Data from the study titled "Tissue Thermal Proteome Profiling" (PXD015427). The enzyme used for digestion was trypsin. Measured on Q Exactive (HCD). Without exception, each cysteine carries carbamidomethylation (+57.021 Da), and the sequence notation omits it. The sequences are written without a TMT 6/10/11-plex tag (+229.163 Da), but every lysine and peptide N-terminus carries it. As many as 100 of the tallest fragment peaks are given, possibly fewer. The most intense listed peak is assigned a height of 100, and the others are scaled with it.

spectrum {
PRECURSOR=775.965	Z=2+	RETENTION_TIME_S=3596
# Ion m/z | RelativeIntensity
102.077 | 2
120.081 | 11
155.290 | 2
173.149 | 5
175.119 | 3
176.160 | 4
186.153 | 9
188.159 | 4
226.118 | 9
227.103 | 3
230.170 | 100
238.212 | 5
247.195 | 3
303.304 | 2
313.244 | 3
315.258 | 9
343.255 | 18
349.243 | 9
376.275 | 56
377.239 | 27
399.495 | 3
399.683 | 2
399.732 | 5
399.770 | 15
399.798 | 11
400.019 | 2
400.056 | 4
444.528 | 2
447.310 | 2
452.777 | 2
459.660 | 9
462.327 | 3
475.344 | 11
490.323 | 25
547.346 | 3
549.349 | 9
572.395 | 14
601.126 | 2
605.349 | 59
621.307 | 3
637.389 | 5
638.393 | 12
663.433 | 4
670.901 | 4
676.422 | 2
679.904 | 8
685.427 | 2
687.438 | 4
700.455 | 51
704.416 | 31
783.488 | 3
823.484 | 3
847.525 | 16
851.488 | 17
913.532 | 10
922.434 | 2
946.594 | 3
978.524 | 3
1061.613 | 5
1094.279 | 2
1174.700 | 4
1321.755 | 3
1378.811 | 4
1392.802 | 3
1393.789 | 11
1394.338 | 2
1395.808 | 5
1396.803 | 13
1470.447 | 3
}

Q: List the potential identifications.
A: FIDVFPQVK, probability 0.90

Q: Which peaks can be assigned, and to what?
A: immonium F 120.081 | int PQ 226.118 | tag ion 230.170 | a1+ 349.243 | y1+ 376.275 | b1+ 377.239 | a2+ 462.327 | y2+ 475.344 | b2+ 490.323 | b3+ 605.349 | a4+ 676.422 | y4+ 700.455 | b4+ 704.416 | y5+ 847.525 | b5+ 851.488 | y6+ 946.594 | y7+ 1061.613 | y8+ 1174.700

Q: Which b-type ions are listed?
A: b1, b2, b3, b4 and b5.

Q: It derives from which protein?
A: Apolipoprotein L2 (Apol2, M0RBH1), residues 88 to 96.